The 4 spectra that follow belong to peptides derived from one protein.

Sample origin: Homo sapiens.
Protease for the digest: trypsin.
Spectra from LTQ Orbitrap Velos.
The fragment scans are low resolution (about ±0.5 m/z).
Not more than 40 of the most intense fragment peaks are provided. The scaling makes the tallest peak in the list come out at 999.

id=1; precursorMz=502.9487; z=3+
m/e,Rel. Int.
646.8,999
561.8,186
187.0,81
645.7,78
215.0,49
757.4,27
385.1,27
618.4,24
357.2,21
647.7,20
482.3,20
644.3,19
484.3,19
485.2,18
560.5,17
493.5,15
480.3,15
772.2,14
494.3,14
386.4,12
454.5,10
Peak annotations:
a2+	187.0
b2+	215.0
a4+	357.2
b4+	385.1
y9++	561.8
y10++	618.4
y11++	646.8
y6+	772.2
Possible sequences:
#1 TIGILTK(+8)PDLM(ox)DR(+10): confident

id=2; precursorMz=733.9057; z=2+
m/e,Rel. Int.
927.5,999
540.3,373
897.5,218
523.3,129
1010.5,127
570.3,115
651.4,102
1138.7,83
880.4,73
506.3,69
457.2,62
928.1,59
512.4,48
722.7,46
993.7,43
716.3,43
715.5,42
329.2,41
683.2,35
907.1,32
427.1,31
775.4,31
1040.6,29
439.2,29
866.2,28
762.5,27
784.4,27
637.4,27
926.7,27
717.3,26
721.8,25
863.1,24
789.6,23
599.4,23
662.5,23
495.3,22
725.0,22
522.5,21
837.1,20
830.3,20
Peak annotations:
y2+	329.2
b4+	427.1
y3-H2O+	439.2
y3+	457.2
a5+	512.4
b5-NH3+	523.3
b5+	540.3
y4+	570.3
b6+	637.4
y5+	683.2
precursor-H2O++	725.0
b7+	784.4
b8-NH3+	880.4
b8+	897.5
y7+	927.5
b9-NH3+	993.7
b9+	1010.5
y8+	1040.6
b10+	1138.7
Possible sequences:
#1 LANQIPFIIQYF: confident

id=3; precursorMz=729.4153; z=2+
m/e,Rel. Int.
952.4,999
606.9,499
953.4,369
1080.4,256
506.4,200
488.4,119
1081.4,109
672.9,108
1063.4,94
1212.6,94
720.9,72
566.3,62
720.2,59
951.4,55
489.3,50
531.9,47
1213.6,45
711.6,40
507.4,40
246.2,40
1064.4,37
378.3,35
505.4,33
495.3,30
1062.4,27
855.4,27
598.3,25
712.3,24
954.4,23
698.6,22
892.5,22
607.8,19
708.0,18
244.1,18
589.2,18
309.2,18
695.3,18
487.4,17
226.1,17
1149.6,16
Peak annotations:
b2+	246.2
y3+	309.2
b3+	378.3
b4-H2O+	488.4
y4+	495.3
b4+	506.4
b4+ 13C	507.4
y9-H2O++	531.9
y5+	566.3
y10++	606.9
y11++	672.9
y6+	695.3
y7+	855.4
b7+	892.5
y8+	952.4
y8+ 13C	953.4
y9-H2O+	1062.4
y9-NH3+	1063.4
y9-NH3+ 13C	1064.4
y9+	1080.4
y9+ 13C	1081.4
b9+	1149.6
y10+	1212.6
y10+ 13C	1213.6
Possible sequences:
#1 LK(+4)K(+4)QPC(cam)EAWAGR(+6): confident

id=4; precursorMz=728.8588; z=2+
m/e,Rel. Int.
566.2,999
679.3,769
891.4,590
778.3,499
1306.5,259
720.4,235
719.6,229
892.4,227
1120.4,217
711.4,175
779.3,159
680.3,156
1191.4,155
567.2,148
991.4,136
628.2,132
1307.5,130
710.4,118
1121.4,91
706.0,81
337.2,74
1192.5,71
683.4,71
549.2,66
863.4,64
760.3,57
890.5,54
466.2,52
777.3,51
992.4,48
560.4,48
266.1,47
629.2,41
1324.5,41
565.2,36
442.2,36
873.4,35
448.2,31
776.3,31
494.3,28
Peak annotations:
y2+	266.1
y3+	337.2
y4-H2O+	448.2
y4+	466.2
b5-NH3+	549.2
b5+	566.2
b5+ 13C	567.2
b6+	679.3
b6+ 13C	680.3
precursor-H2O++	719.6
y7-H2O+	760.3
b7+	776.3
y7+	778.3
y7+ 13C	779.3
b8+	863.4
y8-H2O+	873.4
y8+	891.4
y8+ 13C	892.4
b9+	991.4
b9+ 13C	992.4
b10+	1120.4
b10+ 13C	1121.4
b11+	1191.4
b11+ 13C	1192.5
b12+	1306.5
b12+ 13C	1307.5
Possible sequences:
#1 R(+6)C(cam)GADIPSQEADK(+4): confident

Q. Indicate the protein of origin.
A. Interferon-induced GTP-binding protein Mx2 (MX2, P20592).

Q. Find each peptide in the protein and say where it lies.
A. LKKQPCEAWAGR (159-170), TIGILTKPDLMDR (289-301), RCGADIPSQEADK (406-418), LANQIPFIIQYF (641-652).

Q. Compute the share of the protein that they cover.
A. 7% coverage, from 50 of 715 residues.